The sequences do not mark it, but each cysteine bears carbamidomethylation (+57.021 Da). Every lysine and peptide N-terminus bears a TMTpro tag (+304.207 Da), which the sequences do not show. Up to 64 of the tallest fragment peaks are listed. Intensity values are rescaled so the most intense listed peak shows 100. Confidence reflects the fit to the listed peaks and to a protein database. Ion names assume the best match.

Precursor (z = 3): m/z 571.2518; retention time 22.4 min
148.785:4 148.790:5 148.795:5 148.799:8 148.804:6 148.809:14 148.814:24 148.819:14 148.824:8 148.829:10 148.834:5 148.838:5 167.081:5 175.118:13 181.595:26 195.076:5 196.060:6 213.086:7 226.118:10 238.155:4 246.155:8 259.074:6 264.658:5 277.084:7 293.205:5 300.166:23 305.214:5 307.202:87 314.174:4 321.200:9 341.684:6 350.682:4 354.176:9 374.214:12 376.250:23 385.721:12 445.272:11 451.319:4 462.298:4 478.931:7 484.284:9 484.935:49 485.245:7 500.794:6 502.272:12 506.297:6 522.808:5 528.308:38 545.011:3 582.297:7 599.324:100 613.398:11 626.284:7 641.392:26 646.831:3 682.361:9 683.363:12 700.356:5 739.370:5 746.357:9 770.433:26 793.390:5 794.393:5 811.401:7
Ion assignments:
y1 175.118
y2 246.155
y3 374.214
y4 502.272
y5 599.324
y5++ 300.166
y6 746.357
b1 376.250
y4-NH3 485.245
y5-NH3 582.297
y6-CH4SO 682.361
y7-CH4SO 811.401
b2-H3PO4 445.272
b3-H3PO4 626.284
b4-H3PO4 739.370
internal-PQQ 354.176
tag ion 305.214
Top hit: AS(ph)T(ph)IEM(ox)PQQAR, probability 99%
Modifications: phosphorylation on S2, phosphorylation on T3 and oxidation on M6; Precursor mass error: -2.2 ppm; Cleavages seen: 7 of 10; From protein: Phospholamban (Pln, P61014); Position in protein: 15-25; Observed mass: 1710.734 Da; Order not fixed by the main ion series: S2-E5

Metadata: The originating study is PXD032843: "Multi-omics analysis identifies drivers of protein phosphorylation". Biological source: Mus musculus. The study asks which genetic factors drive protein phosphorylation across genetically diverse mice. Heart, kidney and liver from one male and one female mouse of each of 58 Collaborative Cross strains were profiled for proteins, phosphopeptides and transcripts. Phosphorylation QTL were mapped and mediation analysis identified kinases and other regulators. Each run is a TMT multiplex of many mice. Sample conditions: strain: Collaborative Cross strains (mixed in multiplex); material: heart; treatment: fasted 6 hours; extract: Fe-NTA phosphopeptide enrichment; multiplexed samples: male and female mice of 58 Collaborative Cross strains plus pooled reference. Enzymatic digestion was performed using trypsin. Peptide fragmentation: HCD.